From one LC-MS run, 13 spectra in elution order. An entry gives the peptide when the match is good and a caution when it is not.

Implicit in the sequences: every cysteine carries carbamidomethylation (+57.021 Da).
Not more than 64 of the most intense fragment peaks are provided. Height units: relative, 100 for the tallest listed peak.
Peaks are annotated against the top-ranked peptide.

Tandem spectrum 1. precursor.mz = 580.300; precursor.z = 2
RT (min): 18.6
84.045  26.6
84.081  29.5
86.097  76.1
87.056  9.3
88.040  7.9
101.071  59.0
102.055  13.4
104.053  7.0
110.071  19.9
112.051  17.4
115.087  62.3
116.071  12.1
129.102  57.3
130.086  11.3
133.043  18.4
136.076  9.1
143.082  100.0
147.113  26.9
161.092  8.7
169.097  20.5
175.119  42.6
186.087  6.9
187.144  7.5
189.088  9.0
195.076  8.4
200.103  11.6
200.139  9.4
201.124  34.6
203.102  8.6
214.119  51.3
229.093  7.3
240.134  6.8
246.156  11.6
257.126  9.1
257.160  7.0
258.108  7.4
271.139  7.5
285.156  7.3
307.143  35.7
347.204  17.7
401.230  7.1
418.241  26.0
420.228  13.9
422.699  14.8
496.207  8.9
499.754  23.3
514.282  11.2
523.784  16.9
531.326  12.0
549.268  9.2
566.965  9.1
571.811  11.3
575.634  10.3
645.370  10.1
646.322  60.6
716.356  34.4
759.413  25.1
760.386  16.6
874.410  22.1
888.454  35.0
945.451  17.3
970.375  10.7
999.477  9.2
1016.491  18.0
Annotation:
- 175.119: y1
- 246.156: y2
- 347.204: y3
- 418.241: y4
- 531.326: y5
- 645.370: y6
- 759.413: y7
- 888.454: y8
- 143.082: b2
- 271.139: b3
- 257.160: y5-H2O^2+
- 999.477: y9-NH3
- 499.754: y9-H2O^2+
- 115.087: a2
- 84.045: imm E-H2O
- 86.097: imm L/I
- 87.056: imm N
- 101.071: imm Q
- 102.055: imm E
Best hit: AAQENNLATAR via the M+1 peak (0.99)
Modified residues: none; Monoisotopic mass: 1157.5789 Da; Bond coverage: 9 of 10

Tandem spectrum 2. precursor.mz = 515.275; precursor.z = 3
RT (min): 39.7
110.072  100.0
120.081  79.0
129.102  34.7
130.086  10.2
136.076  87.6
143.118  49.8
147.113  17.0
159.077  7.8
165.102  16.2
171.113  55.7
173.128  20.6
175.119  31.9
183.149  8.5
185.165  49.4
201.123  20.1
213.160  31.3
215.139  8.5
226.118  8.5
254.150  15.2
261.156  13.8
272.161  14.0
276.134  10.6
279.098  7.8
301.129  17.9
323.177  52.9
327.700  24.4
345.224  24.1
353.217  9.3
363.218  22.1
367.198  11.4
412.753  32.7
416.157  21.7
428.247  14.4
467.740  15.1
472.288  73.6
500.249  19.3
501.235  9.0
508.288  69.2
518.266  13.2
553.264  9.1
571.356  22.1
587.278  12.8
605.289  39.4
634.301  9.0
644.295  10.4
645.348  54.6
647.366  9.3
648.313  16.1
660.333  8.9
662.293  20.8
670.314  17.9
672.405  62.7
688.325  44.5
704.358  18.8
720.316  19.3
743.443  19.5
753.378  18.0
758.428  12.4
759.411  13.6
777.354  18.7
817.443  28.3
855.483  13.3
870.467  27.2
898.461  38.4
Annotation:
- 175.119: y1
- 345.224: y3
- 508.288: y4
- 645.348: y5
- 323.177: y5^2+
- 758.428: y6
- 855.483: y7
- 428.247: y7^2+
- 500.249: b4
- 587.278: b5
- 688.325: b6
- 898.461: b8
- 518.266: b9^2+
- 670.314: b6-H2O
- 660.333: a6
- 870.467: a8
- 110.072: imm H
- 136.076: imm Y
Best hit: LRDDSTPLHYAVR via the M+1 peak (0.99)
Modified residues: none; Monoisotopic mass: 1541.7950 Da; Bond coverage: 8 of 12

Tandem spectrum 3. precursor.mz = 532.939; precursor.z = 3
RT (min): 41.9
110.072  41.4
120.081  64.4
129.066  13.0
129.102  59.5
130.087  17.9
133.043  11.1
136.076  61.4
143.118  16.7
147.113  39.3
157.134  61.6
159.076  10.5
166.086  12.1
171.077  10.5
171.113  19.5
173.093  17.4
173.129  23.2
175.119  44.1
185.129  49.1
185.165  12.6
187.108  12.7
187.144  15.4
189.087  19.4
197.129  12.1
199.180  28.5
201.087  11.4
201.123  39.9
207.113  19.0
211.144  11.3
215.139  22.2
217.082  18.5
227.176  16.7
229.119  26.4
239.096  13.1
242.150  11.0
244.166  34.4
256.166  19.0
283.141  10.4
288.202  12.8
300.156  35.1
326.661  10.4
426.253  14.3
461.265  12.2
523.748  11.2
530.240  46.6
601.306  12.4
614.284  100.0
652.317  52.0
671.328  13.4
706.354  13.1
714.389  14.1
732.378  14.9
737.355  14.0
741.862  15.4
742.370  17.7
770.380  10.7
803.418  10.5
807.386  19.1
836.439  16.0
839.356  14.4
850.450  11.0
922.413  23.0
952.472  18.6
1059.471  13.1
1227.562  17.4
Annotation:
- 175.119: y1
- 807.386: y7
- 922.413: y8
- 1059.471: y9
- 530.240: y9^2+
- 1227.562: y11
- 614.284: y11^2+
- 741.862: y14^2+
- 185.129: b2
- 256.166: b3
- 157.134: a2
- 110.072: imm H
- 742.370: y14^2+ isotope
Best hit: IAALPAHDSSELSER via the M+1 peak (0.99)
Modified residues: none; Monoisotopic mass: 1594.7951 Da; Bond coverage: 8 of 14

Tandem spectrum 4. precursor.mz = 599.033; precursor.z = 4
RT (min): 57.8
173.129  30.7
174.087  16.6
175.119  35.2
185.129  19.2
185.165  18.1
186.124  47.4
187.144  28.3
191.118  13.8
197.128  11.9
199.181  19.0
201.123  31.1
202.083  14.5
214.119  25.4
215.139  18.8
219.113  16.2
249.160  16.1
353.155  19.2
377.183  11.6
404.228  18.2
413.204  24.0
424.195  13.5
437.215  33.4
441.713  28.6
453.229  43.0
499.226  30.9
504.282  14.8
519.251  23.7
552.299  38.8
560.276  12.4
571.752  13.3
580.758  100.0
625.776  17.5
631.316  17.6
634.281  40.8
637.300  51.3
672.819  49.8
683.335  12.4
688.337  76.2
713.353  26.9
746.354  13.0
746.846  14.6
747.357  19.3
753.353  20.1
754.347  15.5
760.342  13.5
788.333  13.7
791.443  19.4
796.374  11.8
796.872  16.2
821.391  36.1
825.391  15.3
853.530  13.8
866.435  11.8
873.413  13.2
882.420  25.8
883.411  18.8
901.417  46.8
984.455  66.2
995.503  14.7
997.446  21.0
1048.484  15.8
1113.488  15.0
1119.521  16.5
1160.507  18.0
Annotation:
- 175.119: y1
- 631.316: y6
- 688.337: y7
- 825.391: y8
- 413.204: y8^2+
- 882.420: y9
- 441.713: y9^2+
- 997.446: y10
- 499.226: y10^2+
- 1160.507: y11
- 580.758: y11^2+
- 637.300: y12^2+
- 672.819: y13^2+
- 746.354: y14^2+
- 760.342: y22^3+
- 754.347: b8
- 901.417: b9
- 1048.484: b10
- 1119.521: b11
- 571.752: y11-H2O^2+
- 883.411: b9-H2O
- 746.846: b14-H2O^2+
- 174.087: int. NS-CO
- 185.129: int. AI
- 191.118: int. FA-CO
- 202.083: int. NS
- 219.113: int. FA
Best hit: LGNSHSTGFFAIYDGHGGQEAAR via the M+1 peak (0.99)
Modified residues: none; Monoisotopic mass: 2391.0992 Da; Bond coverage: 12 of 22

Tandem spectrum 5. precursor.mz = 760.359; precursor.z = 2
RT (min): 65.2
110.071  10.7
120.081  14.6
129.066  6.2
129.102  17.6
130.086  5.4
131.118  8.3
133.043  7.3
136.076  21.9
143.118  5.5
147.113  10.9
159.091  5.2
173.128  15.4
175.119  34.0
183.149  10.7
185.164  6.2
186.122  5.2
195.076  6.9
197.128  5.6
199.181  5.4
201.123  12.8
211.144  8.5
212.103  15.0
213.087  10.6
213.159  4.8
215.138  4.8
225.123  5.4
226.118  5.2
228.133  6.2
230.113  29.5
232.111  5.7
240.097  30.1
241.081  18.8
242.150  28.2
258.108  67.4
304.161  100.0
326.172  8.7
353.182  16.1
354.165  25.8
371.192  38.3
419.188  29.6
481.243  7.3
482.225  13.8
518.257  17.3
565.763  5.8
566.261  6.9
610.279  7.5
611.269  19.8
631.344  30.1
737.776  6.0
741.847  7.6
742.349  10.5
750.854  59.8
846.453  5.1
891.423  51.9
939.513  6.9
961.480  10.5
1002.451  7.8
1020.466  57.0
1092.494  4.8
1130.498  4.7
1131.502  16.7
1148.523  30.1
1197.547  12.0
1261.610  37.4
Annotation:
- 175.119: y1
- 304.161: y2
- 419.188: y3
- 518.257: y4
- 631.344: y5
- 891.423: y7
- 1020.466: y8
- 1148.523: y9
- 1261.610: y10
- 258.108: b2
- 371.192: b3
- 1002.451: y8-H2O
- 1131.502: y9-NH3
- 565.763: y9-H2O^2+
- 240.097: b2-H2O
- 241.081: b2-NH3
- 353.182: b3-H2O
- 354.165: b3-NH3
- 481.243: b4-H2O
- 482.225: b4-NH3
- 610.279: b5-H2O
- 611.269: b5-NH3
- 1197.547: b10-H2O
- 230.113: a2
- 750.854: precursor-H2O^2+
- 185.164: int. LV-CO
- 213.159: int. LV
- 242.150: int. LQ
- 566.261: y9-H2O^2+ isotope
Best hit: QELQEMELVDER via the M+1 peak (0.99)
Modified residues: none; Monoisotopic mass: 1517.7032 Da; Bond coverage: 9 of 11

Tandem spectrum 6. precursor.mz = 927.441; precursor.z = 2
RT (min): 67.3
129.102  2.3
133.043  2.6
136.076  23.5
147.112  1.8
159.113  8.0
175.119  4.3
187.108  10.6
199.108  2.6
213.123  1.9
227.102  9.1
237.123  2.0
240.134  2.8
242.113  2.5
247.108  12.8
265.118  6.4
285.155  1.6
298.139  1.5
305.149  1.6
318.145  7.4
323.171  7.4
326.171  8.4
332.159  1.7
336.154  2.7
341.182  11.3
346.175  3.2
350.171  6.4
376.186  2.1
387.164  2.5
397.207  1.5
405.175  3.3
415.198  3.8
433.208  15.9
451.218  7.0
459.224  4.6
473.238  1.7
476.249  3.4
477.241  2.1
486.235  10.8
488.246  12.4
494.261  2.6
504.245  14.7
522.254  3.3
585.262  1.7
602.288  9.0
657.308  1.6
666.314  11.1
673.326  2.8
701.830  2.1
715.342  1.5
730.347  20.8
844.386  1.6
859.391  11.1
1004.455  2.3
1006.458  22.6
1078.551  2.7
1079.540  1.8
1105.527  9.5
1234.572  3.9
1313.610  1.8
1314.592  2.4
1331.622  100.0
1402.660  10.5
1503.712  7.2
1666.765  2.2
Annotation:
- 175.119: y1
- 488.246: y4
- 602.288: y5
- 673.326: y6
- 730.347: y7
- 859.391: y8
- 1006.458: y9
- 1105.527: y10
- 1234.572: y11
- 1331.622: y12
- 666.314: y12^2+
- 1402.660: y13
- 701.830: y13^2+
- 1503.712: y14
- 1666.765: y15
- 187.108: b2
- 350.171: b3
- 451.218: b4
- 522.254: b5
- 585.262: y5-NH3
- 1313.610: y12-H2O
- 1314.592: y12-NH3
- 657.308: y12-H2O^2+
- 332.159: b3-H2O
- 433.208: b4-H2O
- 504.245: b5-H2O
- 159.113: a2
- 494.261: a5
- 199.108: int. PE-CO
- 227.102: int. PE
- 237.123: int. YT-CO
- 247.108: int. YT-H2O
- 265.118: int. YT
- 298.139: int. APE
- 318.145: int. YTA-H2O
- 326.171: int. PEV
- 336.154: int. YTA
- 376.186: int. EVF
- 397.207: int. APEV
- 405.175: int. FEGA
- 473.238: int. PEVF
- 136.076: imm Y
Best hit: SVYTAPEVFEGANPSER via the M+1 peak (0.99)
Modified residues: none; Monoisotopic mass: 1851.8639 Da; Bond coverage: 13 of 16

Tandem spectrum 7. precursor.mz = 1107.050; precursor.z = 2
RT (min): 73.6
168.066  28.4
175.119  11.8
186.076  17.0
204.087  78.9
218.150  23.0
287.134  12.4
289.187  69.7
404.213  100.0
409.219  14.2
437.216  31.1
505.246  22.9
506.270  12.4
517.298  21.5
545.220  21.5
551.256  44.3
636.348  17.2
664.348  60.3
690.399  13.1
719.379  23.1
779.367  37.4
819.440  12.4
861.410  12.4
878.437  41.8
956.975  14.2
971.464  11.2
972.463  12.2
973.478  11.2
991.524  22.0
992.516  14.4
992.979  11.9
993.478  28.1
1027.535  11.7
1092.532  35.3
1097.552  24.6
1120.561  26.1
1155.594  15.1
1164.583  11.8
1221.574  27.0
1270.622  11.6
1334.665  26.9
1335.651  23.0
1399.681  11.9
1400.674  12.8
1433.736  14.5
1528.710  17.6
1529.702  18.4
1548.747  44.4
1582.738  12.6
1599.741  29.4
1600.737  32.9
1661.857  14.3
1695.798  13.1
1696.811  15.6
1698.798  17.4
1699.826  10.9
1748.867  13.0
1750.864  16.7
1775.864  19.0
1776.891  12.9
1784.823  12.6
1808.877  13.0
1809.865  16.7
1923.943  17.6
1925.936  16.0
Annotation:
- 175.119: y1
- 506.270: y4
- 690.399: y6
- 819.440: y7
- 1027.535: y9
- 1155.594: y10
- 1270.622: y11
- 1399.681: y12
- 1528.710: y13
- 1599.741: y14
- 1698.798: y15
- 993.478: y18^2+
- 1809.865: y16-H2O
- 1775.864: b17-H2O
- 1097.552: precursor-H2O^2+
- 1400.674: y12 isotope
- 1529.702: y13 isotope
- 1600.737: y14 isotope
Best hit: ILSAQ[Deamidated]VAEEDQHAEALSMLR via the M+1 peak (0.85); else ILSAQVAEEDQHAEALSMLR via the M+2 peak (0.05)
Modified residues: deamidation on Q5; Monoisotopic mass: 2211.0841 Da; Bond coverage: 12 of 19

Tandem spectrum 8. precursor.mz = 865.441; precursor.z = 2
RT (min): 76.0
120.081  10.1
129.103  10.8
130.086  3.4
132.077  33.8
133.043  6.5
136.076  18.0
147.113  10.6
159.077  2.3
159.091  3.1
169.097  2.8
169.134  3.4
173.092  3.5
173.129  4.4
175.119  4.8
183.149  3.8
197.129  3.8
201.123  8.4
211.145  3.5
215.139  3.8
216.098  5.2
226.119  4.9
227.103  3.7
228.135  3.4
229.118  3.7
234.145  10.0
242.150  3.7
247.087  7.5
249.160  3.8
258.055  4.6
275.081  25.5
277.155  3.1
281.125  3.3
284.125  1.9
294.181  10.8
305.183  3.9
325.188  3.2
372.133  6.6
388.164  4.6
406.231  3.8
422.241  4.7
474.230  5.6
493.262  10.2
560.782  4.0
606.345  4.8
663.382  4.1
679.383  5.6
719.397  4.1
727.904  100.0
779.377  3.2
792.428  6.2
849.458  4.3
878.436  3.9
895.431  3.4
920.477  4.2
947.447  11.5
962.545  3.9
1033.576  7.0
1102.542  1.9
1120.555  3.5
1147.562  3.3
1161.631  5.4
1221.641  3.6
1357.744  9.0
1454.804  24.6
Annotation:
- 147.113: y1
- 234.145: y2
- 305.183: y3
- 406.231: y4
- 493.262: y5
- 606.345: y6
- 792.428: y7
- 920.477: y8
- 1033.576: y9
- 1161.631: y10
- 1357.744: y12
- 679.383: y12^2+
- 1454.804: y13
- 727.904: y13^2+
- 275.081: b2
- 372.133: b3
- 129.103: y1-H2O
- 130.086: y1-NH3
- 719.397: y13-NH3^2+
- 258.055: b2-NH3
- 247.087: a2
- 159.077: int. AS
- 169.134: int. PV-CO
- 173.092: int. TA
- 173.129: int. IS-CO
- 197.129: int. PV
- 201.123: int. IS
- 228.135: int. VQ
- 242.150: int. QL
- 294.181: int. PPV
- 325.188: int. PVQ
- 422.241: int. PPVQ
- 663.382: int. PPVQLQ
- 133.043: imm C(cam)
- 159.091: imm W
Best hit: NCPPVQLQWISTASK via the M+1 peak (0.99)
Modified residues: only the fixed ones; Monoisotopic mass: 1727.8665 Da; Bond coverage: 12 of 14

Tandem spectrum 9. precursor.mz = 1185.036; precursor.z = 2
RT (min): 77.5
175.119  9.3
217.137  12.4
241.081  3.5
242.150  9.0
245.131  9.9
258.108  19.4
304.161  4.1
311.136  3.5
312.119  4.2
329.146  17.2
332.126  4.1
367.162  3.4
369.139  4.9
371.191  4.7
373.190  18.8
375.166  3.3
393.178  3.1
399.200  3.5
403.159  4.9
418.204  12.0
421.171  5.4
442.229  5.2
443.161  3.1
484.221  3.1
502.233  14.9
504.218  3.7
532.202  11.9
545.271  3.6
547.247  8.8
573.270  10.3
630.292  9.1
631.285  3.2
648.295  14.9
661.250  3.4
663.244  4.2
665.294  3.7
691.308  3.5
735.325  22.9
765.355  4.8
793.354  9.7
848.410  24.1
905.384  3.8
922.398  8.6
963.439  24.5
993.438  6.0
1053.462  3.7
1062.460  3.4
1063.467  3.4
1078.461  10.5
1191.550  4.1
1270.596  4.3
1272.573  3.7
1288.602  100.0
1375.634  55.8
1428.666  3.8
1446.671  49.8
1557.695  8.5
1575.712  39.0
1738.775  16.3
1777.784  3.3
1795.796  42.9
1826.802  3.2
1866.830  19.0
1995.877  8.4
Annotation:
- 175.119: y1
- 304.161: y2
- 418.204: y3
- 547.247: y4
- 648.295: y5
- 735.325: y6
- 848.410: y7
- 963.439: y8
- 1078.461: y9
- 1191.550: y10
- 1288.602: y11
- 1375.634: y12
- 1446.671: y13
- 1575.712: y14
- 1738.775: y15
- 1795.796: y16
- 1866.830: y17
- 1995.877: y18
- 245.131: b2
- 373.190: b3
- 502.233: b4
- 573.270: b5
- 630.292: b6
- 793.354: b7
- 922.398: b8
- 993.438: b9
- 1270.596: y11-H2O
- 1428.666: y13-H2O
- 1557.695: y14-H2O
- 1777.784: y16-H2O
- 1053.462: y19-H2O^2+
- 484.221: b4-H2O
- 217.137: a2
- 545.271: a5
- 765.355: a7
- 242.150: int. LQ
- 258.108: int. QE
- 311.136: int. QEA-H2O
- 329.146: int. QEA
- 371.191: int. LQE
- 421.171: int. EAGY
- 442.229: int. LQEA
Best hit: MLQEAGYEASPLDDLSTENER via the M+1 peak (0.99)
Modified residues: none; Monoisotopic mass: 2367.0536 Da; Bond coverage: 19 of 20

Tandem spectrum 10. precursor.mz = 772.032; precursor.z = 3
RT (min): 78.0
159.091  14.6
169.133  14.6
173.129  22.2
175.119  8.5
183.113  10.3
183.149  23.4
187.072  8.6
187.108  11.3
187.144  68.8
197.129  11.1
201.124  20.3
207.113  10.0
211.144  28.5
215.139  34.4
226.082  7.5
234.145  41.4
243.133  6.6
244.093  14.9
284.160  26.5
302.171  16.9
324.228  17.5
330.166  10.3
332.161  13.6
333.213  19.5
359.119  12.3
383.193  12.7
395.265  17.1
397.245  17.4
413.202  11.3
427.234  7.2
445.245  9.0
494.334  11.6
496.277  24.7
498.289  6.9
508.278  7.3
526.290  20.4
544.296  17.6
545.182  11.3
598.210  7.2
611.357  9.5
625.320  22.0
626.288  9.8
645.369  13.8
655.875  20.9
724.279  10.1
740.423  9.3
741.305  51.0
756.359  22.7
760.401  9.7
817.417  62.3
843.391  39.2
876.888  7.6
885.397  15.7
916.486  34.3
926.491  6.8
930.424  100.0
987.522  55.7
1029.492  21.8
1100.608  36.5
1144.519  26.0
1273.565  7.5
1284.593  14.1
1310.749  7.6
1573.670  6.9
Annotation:
- 234.145: y2
- 333.213: y3
- 496.277: y4
- 625.320: y5
- 756.359: y6
- 843.391: y7
- 930.424: y8
- 1029.492: y9
- 1144.519: y10
- 1273.565: y11
- 1573.670: y14
- 885.397: y16^2+
- 215.139: b2
- 302.171: b3
- 544.296: b5
- 740.423: b7
- 926.491: b9
- 1284.593: b12
- 876.888: y16-NH3^2+
- 197.129: b2-H2O
- 284.160: b3-H2O
- 397.245: b4-H2O
- 526.290: b5-H2O
- 187.144: a2
- 173.129: int. LS-CO
- 183.113: int. LS-H2O
- 187.072: int. GE
- 187.108: int. VS
- 201.124: int. LS
- 226.082: int. EN-H2O
- 243.133: int. IE
- 244.093: int. EN
- 330.166: int. SIE
- 359.119: int. NED
- 383.193: int. EPVG
Best hit: TLSIEPVGENEDVSSMEYVSK via the M+1 peak (0.99)
Modified residues: none; Monoisotopic mass: 2312.0730 Da; Bond coverage: 15 of 20

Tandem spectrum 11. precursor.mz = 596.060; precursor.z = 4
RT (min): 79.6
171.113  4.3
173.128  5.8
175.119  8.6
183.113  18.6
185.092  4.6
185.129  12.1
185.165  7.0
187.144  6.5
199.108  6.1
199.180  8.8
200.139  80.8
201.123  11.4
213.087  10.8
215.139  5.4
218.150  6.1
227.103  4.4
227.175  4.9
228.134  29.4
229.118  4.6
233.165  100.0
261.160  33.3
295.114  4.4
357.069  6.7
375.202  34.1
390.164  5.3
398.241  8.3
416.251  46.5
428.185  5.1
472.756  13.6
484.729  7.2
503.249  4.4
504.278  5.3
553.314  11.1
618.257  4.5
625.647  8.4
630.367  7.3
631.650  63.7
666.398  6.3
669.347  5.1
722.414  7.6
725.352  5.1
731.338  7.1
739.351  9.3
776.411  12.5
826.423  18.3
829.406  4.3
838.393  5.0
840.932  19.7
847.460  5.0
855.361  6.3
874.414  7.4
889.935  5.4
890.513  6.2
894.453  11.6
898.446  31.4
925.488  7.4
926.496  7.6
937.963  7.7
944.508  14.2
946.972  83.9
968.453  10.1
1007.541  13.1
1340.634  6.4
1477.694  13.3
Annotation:
- 218.150: y2
- 416.251: y4
- 553.314: y5
- 666.398: y6
- 826.423: y7
- 925.488: y8
- 776.411: y13^2+
- 840.932: y14^2+
- 898.446: y15^2+
- 946.972: y16^2+
- 631.650: y16^3+
- 669.347: y17^3+
- 261.160: b2
- 375.202: b3
- 829.406: b7
- 200.139: y2-H2O
- 201.123: y2-NH3
- 398.241: y4-H2O
- 889.935: y15-NH3^2+
- 937.963: y16-H2O^2+
- 233.165: a2
- 171.113: int. PT-CO
- 185.092: int. PD-CO
- 199.108: int. PT
- 213.087: int. PD
- 227.103: int. PE
- 228.134: int. LN
- 926.496: y8 isotope
Best hit: FLNLPDEMRPEIVCIHPTAK via the M+1 peak (0.99)
Modified residues: only the fixed ones; Monoisotopic mass: 2379.2079 Da; Bond coverage: 12 of 19

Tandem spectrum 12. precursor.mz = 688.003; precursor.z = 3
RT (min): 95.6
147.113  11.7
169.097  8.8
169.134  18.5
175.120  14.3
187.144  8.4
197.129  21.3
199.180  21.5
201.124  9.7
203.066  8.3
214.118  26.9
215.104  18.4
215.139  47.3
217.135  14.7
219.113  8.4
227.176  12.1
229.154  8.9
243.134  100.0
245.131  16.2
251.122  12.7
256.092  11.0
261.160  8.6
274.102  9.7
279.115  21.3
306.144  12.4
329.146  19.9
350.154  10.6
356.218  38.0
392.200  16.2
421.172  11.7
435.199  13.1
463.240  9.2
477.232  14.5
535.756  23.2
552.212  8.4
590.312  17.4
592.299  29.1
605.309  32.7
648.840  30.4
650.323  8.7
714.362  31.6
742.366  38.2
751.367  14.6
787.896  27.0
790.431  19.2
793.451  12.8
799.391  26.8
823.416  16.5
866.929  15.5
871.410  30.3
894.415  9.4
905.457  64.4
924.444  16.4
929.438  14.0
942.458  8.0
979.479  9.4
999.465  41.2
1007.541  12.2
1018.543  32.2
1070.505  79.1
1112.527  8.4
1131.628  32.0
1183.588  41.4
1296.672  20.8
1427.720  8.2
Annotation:
- 175.120: y1
- 435.199: y3
- 605.309: y5
- 742.366: y6
- 871.410: y7
- 999.465: y8
- 1070.505: y9
- 535.756: y9^2+
- 1183.588: y10
- 592.299: y10^2+
- 1296.672: y11
- 648.840: y11^2+
- 1427.720: y12
- 714.362: y12^2+
- 787.896: y13^2+
- 823.416: y14^2+
- 866.929: y15^2+
- 924.444: y16^2+
- 214.118: b3
- 329.146: b4
- 199.180: int. LL-CO
- 203.066: int. DS
- 215.104: int. VD
- 219.113: int. AF
- 227.176: int. LL
- 245.131: int. ML
- 251.122: int. FM-CO
- 256.092: int. DSA-H2O
- 274.102: int. DSA
- 279.115: int. FM
- 306.144: int. SAF
- 350.154: int. AFM
- 392.200: int. FML
- 421.172: int. DSAF
- 463.240: int. AFML
Best hit: GGVDSAFMLLAQEHGLMER via the M+1 peak (0.99)
Modified residues: none; Monoisotopic mass: 2059.9819 Da; Bond coverage: 14 of 18

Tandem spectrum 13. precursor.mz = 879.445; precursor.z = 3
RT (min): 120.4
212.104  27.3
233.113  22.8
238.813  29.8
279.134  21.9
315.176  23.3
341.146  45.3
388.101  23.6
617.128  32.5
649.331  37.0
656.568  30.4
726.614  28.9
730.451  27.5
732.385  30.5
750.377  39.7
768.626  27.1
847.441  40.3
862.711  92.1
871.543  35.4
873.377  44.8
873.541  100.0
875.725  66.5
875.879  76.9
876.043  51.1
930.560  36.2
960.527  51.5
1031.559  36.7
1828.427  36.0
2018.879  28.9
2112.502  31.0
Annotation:
- 960.527: y9
- 1031.559: y10
- 649.331: b6
- 750.377: b7
- 847.441: b8
- 732.385: b7-H2O
- 341.146: int. PNE
Best hit: APSFFVTPDSTPNELALDALCLAGK via the M+2 peak (0.60)

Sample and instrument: Species of origin: Giardia lamblia ATCC 50803. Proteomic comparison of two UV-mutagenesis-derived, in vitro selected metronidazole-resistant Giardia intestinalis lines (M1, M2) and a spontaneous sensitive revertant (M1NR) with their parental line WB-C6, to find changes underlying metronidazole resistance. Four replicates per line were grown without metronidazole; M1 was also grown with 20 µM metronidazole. Recorded for this sample: material: trophozoite cells; medium: TYI-S-33; strain: WB-C6; genotype: parental, metronidazole sensitive. Proteins were digested with trypsin. Fragmentation was carried out by HCD, with Q Exactive Plus as the instrument.